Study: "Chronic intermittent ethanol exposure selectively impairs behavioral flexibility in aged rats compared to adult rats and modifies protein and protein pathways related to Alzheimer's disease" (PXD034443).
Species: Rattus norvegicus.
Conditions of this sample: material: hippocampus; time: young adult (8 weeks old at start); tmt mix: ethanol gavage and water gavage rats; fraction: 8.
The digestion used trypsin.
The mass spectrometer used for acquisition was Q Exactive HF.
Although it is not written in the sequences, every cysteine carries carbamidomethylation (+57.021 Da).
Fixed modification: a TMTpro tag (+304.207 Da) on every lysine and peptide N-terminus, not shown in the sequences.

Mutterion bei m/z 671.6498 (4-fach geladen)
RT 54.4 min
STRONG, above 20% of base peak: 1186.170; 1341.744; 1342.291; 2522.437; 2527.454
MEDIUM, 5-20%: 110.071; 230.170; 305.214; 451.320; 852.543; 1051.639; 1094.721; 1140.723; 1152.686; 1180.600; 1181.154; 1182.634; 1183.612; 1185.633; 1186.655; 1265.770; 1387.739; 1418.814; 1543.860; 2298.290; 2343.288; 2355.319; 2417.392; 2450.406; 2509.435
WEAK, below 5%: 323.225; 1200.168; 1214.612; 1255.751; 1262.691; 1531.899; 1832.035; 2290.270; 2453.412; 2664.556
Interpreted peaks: 305.214 cleaved tag | 451.320 y1 | 852.543 b2 | 1051.639 b4 | 1140.723 y5 | 1152.686 b5 | 1255.751 y6 | 1265.770 b6 | 1342.291 precursor^2 | 1418.814 y7 | 1531.899 y8 | 1543.860 b8 | 1832.035 y11
Candidate sequences:
1. KDAQTLYDAGEKK (firm)
Elemental formula: C95[13C]28H203N21[15N]8O35; Calculated mass: 2682.5699 Da; Mass error: +0.1 ppm; Intensity explained: 23%; Bond coverage: 7 of 12; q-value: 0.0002; Source protein: Annexin A3 (Anxa3, P14669)